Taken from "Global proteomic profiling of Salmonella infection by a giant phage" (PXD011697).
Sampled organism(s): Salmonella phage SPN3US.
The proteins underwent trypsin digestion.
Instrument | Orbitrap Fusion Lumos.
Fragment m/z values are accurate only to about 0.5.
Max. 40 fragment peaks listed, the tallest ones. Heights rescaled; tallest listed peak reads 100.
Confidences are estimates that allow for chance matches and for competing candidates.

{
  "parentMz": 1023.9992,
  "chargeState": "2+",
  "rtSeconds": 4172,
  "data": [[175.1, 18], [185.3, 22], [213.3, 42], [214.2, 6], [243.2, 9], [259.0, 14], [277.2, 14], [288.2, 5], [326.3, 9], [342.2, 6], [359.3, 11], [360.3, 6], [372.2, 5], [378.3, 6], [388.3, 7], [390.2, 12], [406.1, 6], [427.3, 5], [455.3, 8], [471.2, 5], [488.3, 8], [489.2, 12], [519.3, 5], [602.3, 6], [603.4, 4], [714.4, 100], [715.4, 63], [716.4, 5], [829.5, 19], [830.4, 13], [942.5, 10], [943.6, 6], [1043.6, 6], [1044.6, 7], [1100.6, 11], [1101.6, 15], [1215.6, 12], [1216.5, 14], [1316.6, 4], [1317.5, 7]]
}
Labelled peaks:
y_1 175.1
y_2 288.2
y_3 359.3
y_4 488.3
y_6 714.4
y_7 829.5
y_8 942.5
y_9 1043.6
y_10 1100.6
y_11 1215.6
b_2 213.3
b_3 326.3
b_4 455.3
b_5 602.3
y_3-NH3 342.2
y_4-NH3 471.2
a_2 185.3
a_4 427.3
y_7+i 830.4
y_8+i 943.6
Rank 1: LVIEM[Oxidation]ETN[Deamidated]GTIDPEEAIR [probable]
Elemental formula: C86H143N21O34S
Monoisotopic mass: 2045.9827 Da
Cleavages seen: 14 of 17
Precursor neutral mass: 2045.984 Da
Residues the ladder does not order: L1-V2, E6-T7, P13-E14